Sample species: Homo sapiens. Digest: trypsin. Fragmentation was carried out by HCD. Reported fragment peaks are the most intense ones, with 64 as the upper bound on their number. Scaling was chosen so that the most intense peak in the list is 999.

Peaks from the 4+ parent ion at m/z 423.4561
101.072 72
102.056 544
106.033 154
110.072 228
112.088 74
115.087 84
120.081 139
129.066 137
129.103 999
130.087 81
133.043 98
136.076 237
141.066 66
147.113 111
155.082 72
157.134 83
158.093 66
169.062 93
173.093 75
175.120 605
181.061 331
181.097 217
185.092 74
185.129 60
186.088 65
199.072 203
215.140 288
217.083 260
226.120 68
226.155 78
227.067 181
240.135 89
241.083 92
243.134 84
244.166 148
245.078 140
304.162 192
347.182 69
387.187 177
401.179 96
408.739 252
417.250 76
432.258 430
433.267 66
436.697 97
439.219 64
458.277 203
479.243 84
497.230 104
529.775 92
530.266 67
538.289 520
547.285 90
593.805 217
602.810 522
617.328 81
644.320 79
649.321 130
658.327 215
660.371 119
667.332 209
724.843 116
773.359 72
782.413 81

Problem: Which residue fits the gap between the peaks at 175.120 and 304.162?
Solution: Gap: 129.042 | Match: glutamate (E) | Residue mass: 129.043

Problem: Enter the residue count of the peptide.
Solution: A total of 13 residues.

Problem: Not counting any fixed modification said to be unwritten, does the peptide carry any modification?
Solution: Yes, this peptide has carbamidomethylation on C6.

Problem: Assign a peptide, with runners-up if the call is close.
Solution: IEDEEC(+57.02)VRLDKER - very high, 99%

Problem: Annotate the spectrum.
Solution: y1 175.12, y2 304.16, y3 432.26, y4 547.29, y5 660.37, y6++ 408.74, y7++ 458.28, y8++ 538.29, y9++ 602.81, y10++ 667.33, y11++ 724.84, b2 243.13, y1-NH3 158.09, y8-NH3++ 529.78, y9-H2O++ 593.81, y10-H2O++ 658.33, a2 215.14, immonium E 102.06, immonium R-NH3 112.09, immonium C(cam) 133.04

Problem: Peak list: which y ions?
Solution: y1, y2, y3, y4, y5, y6, y7, y8, y9, y10 and y11.

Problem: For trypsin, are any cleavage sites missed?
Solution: Missed cleavages: 2; C-terminal to R8 and K11.

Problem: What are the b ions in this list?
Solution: b2.

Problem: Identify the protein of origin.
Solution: Parafibromin (CDC73, Q6P1J9), residues 140 to 152.